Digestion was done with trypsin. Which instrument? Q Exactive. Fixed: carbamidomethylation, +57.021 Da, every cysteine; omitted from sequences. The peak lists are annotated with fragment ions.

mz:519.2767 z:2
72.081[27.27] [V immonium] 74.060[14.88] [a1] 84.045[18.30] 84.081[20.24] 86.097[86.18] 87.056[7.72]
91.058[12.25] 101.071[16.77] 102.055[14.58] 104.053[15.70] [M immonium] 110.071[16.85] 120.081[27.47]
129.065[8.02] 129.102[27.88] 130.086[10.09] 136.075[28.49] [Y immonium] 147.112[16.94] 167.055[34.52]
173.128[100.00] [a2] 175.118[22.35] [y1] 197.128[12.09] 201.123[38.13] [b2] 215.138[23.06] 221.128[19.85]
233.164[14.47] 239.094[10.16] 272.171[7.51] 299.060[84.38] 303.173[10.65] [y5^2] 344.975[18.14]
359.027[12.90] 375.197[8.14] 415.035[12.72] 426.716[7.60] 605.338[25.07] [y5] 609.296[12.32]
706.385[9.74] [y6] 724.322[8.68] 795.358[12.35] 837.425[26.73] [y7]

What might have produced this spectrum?
  TVMTPYAVR [very high, 99%]